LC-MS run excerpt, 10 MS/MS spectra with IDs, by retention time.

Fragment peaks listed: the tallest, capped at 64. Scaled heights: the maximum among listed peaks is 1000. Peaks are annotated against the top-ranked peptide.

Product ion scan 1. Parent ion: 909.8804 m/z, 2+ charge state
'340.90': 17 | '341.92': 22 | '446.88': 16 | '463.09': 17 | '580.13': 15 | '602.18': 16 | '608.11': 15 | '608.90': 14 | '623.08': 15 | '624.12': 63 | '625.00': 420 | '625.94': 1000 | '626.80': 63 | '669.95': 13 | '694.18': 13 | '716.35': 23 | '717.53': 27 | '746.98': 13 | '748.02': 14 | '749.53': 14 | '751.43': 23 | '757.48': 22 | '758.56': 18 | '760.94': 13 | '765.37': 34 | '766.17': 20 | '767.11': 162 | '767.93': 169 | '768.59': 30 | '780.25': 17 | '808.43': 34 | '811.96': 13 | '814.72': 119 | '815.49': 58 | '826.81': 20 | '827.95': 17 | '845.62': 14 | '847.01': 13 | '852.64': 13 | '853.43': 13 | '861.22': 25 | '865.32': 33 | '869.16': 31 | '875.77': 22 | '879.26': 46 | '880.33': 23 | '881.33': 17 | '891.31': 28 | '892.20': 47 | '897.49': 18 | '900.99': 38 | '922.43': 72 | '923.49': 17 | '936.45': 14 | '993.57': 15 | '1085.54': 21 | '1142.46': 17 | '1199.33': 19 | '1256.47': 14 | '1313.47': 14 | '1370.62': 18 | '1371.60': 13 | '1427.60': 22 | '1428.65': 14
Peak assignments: 751.43 y8; 808.43 y9 +G; 865.32 y10 +G; 922.43 y11 +G; 1085.54 y12 +Y; 1427.60 y18; 716.35 b11-H2O; 879.26 b12-H2O; 900.99 precursor-H2O++; 880.33 b12-H2O iso1; 923.49 y11 iso1; 1428.65 y18 iso1
Likeliest peptide: GGGGYGGGGGGYGGGGGGYGGQR
Posterior probability: 0.90
Modified residues: none
Molecular formula: C74H103N27O28
Monoisotopic mass: 1817.7466 Da
Mass error: -0.2 ppm
Cleavages seen: 6 of 22
Stretches of unproven order: G1-Y5, G16-R23

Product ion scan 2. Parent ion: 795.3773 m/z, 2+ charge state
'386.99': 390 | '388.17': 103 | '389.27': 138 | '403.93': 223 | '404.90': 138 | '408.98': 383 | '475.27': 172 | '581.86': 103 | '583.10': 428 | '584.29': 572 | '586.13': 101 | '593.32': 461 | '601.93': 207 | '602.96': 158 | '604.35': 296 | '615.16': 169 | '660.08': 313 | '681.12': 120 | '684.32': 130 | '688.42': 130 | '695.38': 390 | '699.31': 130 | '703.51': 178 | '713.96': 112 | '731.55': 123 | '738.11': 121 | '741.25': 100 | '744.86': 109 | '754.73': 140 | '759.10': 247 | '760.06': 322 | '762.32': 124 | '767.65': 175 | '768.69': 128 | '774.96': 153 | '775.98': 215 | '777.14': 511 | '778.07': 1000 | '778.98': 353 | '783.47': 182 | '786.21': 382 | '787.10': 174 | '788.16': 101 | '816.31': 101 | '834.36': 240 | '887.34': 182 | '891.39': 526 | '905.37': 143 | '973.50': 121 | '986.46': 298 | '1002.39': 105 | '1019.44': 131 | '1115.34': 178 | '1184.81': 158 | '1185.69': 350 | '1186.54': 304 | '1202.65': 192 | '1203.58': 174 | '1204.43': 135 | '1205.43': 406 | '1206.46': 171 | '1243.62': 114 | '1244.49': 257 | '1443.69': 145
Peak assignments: 475.27 y4; 604.35 y5 +E; 834.36 y7 +MV; 891.39 y8 +G; 1019.44 y9 +Q; 1205.43 y11 +GE; 660.08 y12++ +L; 695.38 y13++ +A; 760.06 y14++ +E; 699.31 b7; 887.34 b9 +GM; 986.46 b10 +V; 1115.34 b11 +E; 1244.49 b12 +E; 1443.69 b14 +AQ; 1002.39 y9-NH3; 786.21 precursor-H2O++; 1206.46 y11 iso1
Likeliest peptide: AEALGEQGMVEEAQK
Posterior probability: 0.99
Modified residues: none
Molecular formula: C65H108N18O26S
Monoisotopic mass: 1588.7403 Da
Mass error: -0.2 ppm
Cleavages seen: 12 of 14
Stretches of unproven order: G5-E6, A13-Q14

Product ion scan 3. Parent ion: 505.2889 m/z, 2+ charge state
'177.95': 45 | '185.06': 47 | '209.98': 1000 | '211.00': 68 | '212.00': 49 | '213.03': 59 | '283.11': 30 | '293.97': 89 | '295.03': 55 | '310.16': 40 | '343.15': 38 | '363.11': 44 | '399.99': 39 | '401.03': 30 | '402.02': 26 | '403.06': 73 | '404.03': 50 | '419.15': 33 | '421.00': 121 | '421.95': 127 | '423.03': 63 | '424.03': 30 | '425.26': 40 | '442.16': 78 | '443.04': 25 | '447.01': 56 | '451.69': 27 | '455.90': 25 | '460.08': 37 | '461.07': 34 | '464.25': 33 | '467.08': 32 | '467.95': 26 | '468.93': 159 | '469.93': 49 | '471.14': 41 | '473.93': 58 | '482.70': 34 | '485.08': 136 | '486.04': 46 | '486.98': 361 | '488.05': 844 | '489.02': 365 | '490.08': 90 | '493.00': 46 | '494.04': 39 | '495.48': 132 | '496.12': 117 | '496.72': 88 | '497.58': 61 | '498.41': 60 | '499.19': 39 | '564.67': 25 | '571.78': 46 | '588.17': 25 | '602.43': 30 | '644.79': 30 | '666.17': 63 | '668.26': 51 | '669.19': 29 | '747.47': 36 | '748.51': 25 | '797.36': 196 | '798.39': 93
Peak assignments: 293.97 y2 +FK; 421.95 y3 +Q; 668.26 y5 +FV; 797.36 y6 +E; 213.03 b2 +VI; 588.17 b5 +EFV; 185.06 a2; 496.12 precursor-H2O++; 669.19 y5 iso1; 798.39 y6 iso1
Likeliest peptide: VIEFVQFK
Posterior probability: 0.98
Modified residues: none
Molecular formula: C50H76N10O12
Monoisotopic mass: 1008.5644 Da
Mass error: -1.2 ppm
Cleavages seen: 4 of 7
Stretches of unproven order: V1-I2, F4-V5, F7-K8

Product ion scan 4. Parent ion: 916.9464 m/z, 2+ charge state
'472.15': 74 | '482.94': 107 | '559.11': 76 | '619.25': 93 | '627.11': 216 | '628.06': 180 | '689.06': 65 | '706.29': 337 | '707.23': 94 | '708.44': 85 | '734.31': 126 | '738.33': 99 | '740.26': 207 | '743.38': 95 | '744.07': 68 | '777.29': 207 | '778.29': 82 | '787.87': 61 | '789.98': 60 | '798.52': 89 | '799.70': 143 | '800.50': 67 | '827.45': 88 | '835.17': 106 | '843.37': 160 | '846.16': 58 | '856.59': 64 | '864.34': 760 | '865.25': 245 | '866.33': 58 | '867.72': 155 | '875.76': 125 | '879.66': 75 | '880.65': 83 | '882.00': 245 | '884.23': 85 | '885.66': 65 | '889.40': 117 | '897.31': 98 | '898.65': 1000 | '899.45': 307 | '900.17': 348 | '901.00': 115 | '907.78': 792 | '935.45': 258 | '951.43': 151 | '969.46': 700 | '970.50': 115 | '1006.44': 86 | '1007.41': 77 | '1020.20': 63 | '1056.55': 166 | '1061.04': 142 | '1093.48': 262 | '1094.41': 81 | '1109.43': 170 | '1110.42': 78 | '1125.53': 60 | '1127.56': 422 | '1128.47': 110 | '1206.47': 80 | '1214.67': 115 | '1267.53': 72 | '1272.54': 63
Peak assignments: 619.25 y6; 706.29 y7 +S; 777.29 y8 +A; 864.34 y9 +S; 935.45 y10 +A; 1006.44 y11 +A; 1093.48 y12 +S; 1206.47 y13 +L; 740.26 b6; 827.45 b7 +S; 969.46 b9 +AA; 1056.55 b10 +S; 1127.56 b11 +A; 1214.67 b12 +S; 951.43 b9-H2O; 1109.43 b11-H2O; 1267.53 b13-H2O; 907.78 precursor-H2O++; 707.23 y7 iso1; 778.29 y8 iso1; 865.25 y9 iso1; 970.50 b9 iso1; 1094.41 y12 iso1; 1128.47 b11 iso1
Likeliest peptide: LQQQELSAASASAEALSE
Posterior probability: 0.90
Modified residues: none
Molecular formula: C75H125N21O32
Monoisotopic mass: 1831.8800 Da
Mass error: -0.9 ppm
Cleavages seen: 8 of 17
Stretches of unproven order: L1-E5, A13-E18

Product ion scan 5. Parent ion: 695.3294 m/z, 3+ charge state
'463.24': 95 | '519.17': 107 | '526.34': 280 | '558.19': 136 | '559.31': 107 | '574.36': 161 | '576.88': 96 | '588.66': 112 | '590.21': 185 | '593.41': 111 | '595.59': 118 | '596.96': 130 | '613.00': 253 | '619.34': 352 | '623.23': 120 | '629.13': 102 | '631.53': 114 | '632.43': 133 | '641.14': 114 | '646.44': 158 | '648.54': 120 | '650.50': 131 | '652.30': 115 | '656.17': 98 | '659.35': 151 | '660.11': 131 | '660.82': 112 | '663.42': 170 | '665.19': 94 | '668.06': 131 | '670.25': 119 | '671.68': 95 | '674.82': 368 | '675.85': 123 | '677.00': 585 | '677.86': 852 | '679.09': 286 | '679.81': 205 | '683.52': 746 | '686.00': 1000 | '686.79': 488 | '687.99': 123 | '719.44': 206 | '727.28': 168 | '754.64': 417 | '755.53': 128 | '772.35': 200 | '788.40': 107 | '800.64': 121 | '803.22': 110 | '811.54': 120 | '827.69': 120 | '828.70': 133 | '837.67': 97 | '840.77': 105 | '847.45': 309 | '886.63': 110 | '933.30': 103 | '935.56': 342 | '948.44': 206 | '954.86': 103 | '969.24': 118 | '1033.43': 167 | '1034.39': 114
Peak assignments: 463.24 y4; 727.28 y6 +YT; 526.34 y9++ +PQV; 576.88 y10++ +T; 803.22 b7; 1033.43 b9 +ET; 811.54 b14++; 1034.39 b9 iso1
Likeliest peptide: IANLFDEETPQVYTAC(+57.02)GR
Posterior probability: 0.90
Modified residues: carbamidomethylation on C16
Molecular formula: C90H138N24O31S
Monoisotopic mass: 2082.9681 Da
Mass error: -0.8 ppm
Cleavages seen: 5 of 17
Stretches of unproven order: I1-E7, P10-V12, Y13-T14, A15-R18

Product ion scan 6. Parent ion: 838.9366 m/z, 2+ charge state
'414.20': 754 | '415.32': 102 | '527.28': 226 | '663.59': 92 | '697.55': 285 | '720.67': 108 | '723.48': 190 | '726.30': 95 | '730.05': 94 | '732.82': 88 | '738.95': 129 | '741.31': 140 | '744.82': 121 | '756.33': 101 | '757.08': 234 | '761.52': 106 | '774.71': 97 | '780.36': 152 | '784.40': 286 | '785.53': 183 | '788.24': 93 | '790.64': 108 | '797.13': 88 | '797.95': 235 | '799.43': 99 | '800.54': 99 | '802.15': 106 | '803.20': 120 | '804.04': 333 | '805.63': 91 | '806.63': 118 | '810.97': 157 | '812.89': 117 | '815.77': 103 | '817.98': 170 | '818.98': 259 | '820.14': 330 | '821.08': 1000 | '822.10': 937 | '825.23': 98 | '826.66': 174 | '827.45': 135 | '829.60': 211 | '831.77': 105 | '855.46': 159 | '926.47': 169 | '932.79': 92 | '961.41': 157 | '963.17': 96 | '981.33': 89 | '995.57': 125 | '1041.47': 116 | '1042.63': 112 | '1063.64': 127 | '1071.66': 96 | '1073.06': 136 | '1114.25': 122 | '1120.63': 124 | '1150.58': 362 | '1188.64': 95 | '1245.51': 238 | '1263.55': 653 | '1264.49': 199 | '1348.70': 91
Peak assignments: 414.20 y4; 527.28 y5 +I; 784.40 y8 +SGI; 855.46 y9 +A; 926.47 y10 +A; 1041.47 y11 +D; 1188.64 y12 +F; 1348.70 y13 +C(+57.02); 738.95 y15++ +GA; 1150.58 b12; 1263.55 b13 +I; 1245.51 b13-H2O; 415.32 y4 iso1; 785.53 y8 iso1; 1264.49 b13 iso1
Likeliest peptide: ISGAC(+57.02)FDAASGIIPGLK
Posterior probability: 0.99
Modified residues: carbamidomethylation on C5
Molecular formula: C74H121N19O23S
Monoisotopic mass: 1675.8603 Da
Mass error: -1.0 ppm
Cleavages seen: 9 of 16
Stretches of unproven order: I1-S2, G3-A4, S10-I12, P14-K17

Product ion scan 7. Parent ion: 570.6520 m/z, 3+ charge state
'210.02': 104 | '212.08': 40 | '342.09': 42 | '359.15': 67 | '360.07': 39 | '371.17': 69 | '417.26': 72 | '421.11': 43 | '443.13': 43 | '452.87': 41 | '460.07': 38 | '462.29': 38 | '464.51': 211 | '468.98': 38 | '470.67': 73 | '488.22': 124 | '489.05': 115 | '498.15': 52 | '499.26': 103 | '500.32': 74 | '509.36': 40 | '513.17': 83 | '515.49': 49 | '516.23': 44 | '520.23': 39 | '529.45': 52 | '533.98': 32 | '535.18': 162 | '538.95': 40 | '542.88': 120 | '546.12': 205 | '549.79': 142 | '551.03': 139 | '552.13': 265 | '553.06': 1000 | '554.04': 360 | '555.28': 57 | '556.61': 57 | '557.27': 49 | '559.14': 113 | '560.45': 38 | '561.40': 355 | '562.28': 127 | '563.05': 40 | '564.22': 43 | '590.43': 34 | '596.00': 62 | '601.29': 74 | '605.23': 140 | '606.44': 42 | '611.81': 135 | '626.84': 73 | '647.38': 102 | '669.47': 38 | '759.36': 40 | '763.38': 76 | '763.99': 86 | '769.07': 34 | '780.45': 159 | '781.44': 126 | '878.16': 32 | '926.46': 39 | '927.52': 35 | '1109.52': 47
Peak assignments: 417.26 y3 +ELR; 488.22 y4 +A; 601.29 y5 +I; 542.88 y10++; 763.38 y14++; 498.15 b5; 1109.52 b11; 611.81 b12++ +I; 647.38 b13++ +A
Likeliest peptide: AILAEQPDISAIAELR
Posterior probability: 0.90
Modified residues: none
Molecular formula: C75H128N20O25
Monoisotopic mass: 1708.9359 Da
Mass error: -1.0 ppm
Cleavages seen: 6 of 15
Stretches of unproven order: A1-I2, L3-E5, P7-A11, E14-R16

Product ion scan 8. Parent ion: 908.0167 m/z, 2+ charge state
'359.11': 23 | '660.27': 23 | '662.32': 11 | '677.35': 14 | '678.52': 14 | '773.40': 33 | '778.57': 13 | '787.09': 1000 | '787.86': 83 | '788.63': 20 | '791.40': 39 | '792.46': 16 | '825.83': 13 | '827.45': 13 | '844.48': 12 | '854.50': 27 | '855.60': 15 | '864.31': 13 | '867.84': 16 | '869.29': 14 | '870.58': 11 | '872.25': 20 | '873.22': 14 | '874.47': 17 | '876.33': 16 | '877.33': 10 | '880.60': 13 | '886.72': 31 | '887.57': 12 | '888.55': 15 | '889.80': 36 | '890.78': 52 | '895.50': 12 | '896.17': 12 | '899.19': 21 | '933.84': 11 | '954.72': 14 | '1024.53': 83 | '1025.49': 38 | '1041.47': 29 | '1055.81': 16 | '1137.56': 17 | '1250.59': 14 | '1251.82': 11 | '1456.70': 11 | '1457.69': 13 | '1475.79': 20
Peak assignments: 359.11 y3 +PDK; 1024.53 y9; 1475.79 y13; 787.09 y14++ +P; 791.40 b7; 660.27 b6-H2O; 773.40 b7-H2O; 899.19 precursor-H2O++; 792.46 b7 iso1; 1025.49 y9 iso1
Likeliest peptide: EIPPQLILPDNILPDK
Posterior probability: 0.90
Modified residues: none
Molecular formula: C84H139N19O25
Monoisotopic mass: 1814.0190 Da
Mass error: -0.1 ppm
Cleavages seen: 4 of 15
Stretches of unproven order: E1-I2, P4-I7, L8-L13, P14-K16

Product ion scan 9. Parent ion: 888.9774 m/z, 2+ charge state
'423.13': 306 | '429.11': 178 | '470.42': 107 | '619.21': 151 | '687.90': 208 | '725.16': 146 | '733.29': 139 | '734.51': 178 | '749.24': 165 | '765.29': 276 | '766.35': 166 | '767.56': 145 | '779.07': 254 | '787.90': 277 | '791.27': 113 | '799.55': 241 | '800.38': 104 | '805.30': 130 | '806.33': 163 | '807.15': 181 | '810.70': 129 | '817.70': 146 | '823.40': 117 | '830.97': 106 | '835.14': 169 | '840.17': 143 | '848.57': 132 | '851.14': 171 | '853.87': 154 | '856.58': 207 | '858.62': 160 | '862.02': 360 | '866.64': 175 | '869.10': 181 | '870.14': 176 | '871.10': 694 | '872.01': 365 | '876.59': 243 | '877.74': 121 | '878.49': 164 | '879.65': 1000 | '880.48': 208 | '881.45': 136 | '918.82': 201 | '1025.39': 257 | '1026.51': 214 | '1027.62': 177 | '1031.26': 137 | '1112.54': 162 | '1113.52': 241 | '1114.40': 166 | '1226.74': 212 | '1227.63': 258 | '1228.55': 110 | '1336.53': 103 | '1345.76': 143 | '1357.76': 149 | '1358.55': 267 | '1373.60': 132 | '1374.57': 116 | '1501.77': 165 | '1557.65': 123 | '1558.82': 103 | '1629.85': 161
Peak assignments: 799.55 y7; 1345.76 y12; 733.29 b7-NH3; 1358.55 b13-H2O; 800.38 y7 iso1
Likeliest peptide: NETSGNFEVALLTILR
Posterior probability: 0.90
Modified residues: none
Molecular formula: C78H129N21O26
Monoisotopic mass: 1775.9418 Da
Mass error: -0.9 ppm
Cleavages seen: 2 of 15
Stretches of unproven order: N1-S4, G5-V9, A10-R16

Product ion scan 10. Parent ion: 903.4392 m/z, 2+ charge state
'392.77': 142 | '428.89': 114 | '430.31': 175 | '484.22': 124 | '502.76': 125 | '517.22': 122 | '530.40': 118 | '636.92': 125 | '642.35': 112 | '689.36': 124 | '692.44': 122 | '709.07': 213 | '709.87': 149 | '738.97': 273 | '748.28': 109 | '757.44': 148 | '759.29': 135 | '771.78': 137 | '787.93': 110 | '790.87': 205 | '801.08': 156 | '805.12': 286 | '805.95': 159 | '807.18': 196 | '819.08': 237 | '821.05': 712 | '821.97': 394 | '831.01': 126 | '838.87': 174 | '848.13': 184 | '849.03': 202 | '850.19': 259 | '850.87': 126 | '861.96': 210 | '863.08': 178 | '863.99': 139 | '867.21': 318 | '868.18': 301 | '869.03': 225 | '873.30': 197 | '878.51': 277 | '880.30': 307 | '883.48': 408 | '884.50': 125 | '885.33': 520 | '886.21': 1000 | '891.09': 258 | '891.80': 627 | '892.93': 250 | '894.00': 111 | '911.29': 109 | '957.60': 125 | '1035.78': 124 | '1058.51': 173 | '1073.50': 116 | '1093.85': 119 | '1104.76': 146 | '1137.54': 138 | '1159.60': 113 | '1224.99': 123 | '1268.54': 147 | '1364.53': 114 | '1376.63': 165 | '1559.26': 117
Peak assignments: 430.31 y4; 642.35 y6 +LV; 757.44 y7 +D; 886.21 y8 +E; 957.60 y9 +A; 1058.51 y10 +T; 748.28 b6; 1376.63 b12
Likeliest peptide: (+42.01)-M(+15.99)DWSAVTAEDLVAALR
Posterior probability: 0.90
Modified residues: acetylation on the N-terminus and oxidation on M1
Molecular formula: C78H124N20O27S
Monoisotopic mass: 1804.8666 Da
Mass error: -1.5 ppm
Cleavages seen: 6 of 15
Stretches of unproven order: M1-V6, L11-V12, A13-R16

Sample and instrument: Digestion enzyme: trypsin. Fragmentation was done with CID. The fragment scans are low resolution (about ±0.5 m/z).